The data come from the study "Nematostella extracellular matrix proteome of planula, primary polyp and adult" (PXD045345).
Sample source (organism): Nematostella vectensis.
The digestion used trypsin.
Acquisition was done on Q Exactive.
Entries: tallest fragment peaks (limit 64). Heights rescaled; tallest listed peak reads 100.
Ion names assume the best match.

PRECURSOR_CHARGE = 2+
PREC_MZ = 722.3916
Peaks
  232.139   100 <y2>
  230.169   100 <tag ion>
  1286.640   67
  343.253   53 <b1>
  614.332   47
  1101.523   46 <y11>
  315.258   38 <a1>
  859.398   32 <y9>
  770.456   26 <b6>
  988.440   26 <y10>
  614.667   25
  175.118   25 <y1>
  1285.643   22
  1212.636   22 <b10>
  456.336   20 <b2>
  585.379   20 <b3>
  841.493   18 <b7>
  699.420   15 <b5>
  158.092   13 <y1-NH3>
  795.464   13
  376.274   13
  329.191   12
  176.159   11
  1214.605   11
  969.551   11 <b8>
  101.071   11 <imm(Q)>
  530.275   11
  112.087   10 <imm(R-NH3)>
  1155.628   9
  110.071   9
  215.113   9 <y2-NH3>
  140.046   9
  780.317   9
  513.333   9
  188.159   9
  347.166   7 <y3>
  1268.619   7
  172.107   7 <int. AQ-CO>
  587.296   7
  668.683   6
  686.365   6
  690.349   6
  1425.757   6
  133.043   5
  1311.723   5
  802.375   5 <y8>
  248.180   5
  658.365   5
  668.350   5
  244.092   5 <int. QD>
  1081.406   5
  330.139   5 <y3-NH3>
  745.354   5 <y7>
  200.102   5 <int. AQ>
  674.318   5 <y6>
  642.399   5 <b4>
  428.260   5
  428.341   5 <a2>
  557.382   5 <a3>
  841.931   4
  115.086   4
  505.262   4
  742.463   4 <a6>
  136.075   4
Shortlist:
  [TMT6plex]-IIEGGAAQQDGR, 99%
Explained intensity: 64%; Bonds covered: 11 of 11; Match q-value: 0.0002; Species: Nematostella vectensis; Observed mass: 1442.769 Da; Residues the ladder does not order: none